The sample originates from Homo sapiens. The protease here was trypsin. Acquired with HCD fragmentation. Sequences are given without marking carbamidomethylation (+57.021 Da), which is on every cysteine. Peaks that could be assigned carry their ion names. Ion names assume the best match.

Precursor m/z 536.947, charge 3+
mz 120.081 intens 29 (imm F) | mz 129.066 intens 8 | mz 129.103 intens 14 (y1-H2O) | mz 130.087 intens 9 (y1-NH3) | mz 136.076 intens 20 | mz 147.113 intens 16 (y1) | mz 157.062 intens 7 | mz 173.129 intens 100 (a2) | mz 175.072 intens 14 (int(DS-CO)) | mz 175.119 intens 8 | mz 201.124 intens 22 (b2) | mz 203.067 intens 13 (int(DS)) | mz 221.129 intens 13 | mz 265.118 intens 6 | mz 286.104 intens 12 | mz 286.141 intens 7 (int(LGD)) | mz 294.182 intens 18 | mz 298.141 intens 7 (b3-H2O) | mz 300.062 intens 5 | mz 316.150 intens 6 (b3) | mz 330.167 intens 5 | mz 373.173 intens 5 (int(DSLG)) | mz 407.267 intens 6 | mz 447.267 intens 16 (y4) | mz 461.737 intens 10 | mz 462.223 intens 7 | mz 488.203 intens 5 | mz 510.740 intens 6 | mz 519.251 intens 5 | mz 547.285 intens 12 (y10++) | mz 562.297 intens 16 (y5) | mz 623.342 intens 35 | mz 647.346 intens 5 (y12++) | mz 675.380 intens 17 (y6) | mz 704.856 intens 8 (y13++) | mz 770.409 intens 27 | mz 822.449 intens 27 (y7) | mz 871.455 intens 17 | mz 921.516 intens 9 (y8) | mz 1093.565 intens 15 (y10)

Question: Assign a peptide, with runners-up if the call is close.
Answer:
1) SLDSLGDVFLDSGRK	99%

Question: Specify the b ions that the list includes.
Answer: b2 and b3.